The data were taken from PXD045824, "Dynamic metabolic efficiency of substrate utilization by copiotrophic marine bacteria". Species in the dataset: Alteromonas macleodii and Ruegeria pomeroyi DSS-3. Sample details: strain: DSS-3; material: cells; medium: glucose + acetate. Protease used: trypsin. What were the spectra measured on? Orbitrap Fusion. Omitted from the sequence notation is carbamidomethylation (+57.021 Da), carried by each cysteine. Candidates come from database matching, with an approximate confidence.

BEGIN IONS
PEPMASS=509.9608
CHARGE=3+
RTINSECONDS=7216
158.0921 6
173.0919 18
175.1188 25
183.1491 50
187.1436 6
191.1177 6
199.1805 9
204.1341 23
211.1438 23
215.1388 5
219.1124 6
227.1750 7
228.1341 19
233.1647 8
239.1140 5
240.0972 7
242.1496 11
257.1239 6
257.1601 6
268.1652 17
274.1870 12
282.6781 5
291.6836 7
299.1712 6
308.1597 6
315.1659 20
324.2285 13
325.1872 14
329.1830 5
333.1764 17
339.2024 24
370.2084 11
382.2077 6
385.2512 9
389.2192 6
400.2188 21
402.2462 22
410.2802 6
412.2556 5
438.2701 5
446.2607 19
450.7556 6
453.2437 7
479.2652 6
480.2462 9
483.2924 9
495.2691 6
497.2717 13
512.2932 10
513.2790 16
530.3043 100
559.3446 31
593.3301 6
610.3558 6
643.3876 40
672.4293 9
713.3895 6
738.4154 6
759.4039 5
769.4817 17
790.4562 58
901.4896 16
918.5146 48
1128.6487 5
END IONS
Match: ATINPIQFIQQVR 99%
Modifications: none; Elemental formula: C69H114N20O19; Theoretical neutral mass: 1526.8569 Da; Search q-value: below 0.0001; Protein: Protein translocase subunit SecE (secE, Q5LMP6); Protein positions: 2-14; Organism: Ruegeria pomeroyi; Precursor neutral mass: 1526.861 Da
Ions assigned: y4 at 530.30 | y6 at 790.46 | int(PI-28) at 183.15 | y7 at 918.51 | y5 at 643.39 | y1 at 175.12 | int(PIQ) at 339.20 | int(PI) at 211.14 | y3 at 402.25 | b4 at 400.22 | int(IN) at 228.13 | b2 at 173.09 | b3-18 at 268.17 | y7-17 at 901.49 | y4-17 at 513.28 | int(INP) at 325.19 | b5 at 497.27 | y2 at 274.19 | int(IQ) at 242.15 | int(IQQ) at 370.21 | y4-18 at 512.29 | b5-17 at 480.25 | int(NPIQ) at 453.24 | int(IQF) at 389.22 | y2-17 at 257.16 | y1-17 at 158.09 | b6-17 at 593.33 | b5-18 at 479.27 | int(TI-28) at 187.14 | b4-18 at 382.21 | b7 at 738.42 | b6 at 610.36 | int(QQ) at 257.12 | int(INPI) at 438.27 | int(TI) at 215.14 | y9 at 1128.65 | int(TIN) at 329.18
Probably co-isolated: LGIQAFEPILIEGK, charge 3, m/z 509.96; its peaks: y2 at 204.13 | y3 at 333.18 | b4 at 412.26 | y4 at 446.26 | b5 at 483.29 | y5 at 559.34 | y6 at 672.43 | b7 at 759.40 | y7 at 769.48